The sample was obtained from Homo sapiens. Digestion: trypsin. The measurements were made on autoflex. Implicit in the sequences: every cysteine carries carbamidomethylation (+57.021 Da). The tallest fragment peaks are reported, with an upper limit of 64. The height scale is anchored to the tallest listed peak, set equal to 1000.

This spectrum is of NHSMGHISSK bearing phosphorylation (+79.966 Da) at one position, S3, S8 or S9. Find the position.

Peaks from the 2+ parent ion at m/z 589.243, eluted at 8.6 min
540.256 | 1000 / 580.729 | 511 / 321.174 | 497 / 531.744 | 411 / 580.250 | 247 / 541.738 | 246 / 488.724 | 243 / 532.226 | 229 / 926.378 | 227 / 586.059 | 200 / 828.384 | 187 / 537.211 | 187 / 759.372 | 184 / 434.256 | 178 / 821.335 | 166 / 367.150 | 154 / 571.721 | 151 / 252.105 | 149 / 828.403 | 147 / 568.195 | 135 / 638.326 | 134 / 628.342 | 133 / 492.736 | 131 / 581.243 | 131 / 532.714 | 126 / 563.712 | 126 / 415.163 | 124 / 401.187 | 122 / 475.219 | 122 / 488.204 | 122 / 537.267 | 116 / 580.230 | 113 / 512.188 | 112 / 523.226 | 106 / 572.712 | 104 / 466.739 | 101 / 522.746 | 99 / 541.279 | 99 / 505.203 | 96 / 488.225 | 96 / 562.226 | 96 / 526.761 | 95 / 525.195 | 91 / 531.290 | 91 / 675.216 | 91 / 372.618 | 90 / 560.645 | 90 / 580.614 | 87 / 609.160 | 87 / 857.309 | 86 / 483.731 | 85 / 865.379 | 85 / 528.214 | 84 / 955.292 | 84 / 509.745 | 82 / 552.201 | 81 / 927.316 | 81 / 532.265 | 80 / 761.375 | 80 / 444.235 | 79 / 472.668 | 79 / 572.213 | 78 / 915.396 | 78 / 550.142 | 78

A fit to y3 at 321.174, y4 at 434.256 and y7 at 759.372 is obtained with S3 and not with S8. Looking at y3 at 321.174, y4 at 434.256 and y7 at 759.372, the match is with S3, not with S9. The site of modification is S3; the peptide is NHS(+79.97)MGHISSK.

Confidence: 99%
Explained peaks: 321.174 y3 +SSK, 434.256 y4 +I, 628.342 y6 +GH, 759.372 y7 +M, 926.378 y8 +S(+79.97), 532.226 y9++ +H, 252.105 b2 +NH, 550.142 b4 +S(+79.97)M, 372.618 b6++ +GH, 857.309 b7 +I, 472.668 b8++ +S, 828.403 y8-H3PO4, 523.226 y9-H2O++, 927.316 b8-NH3, 540.256 precursor-H3PO4++, 580.230 precursor-H2O++, 580.729 precursor-NH3++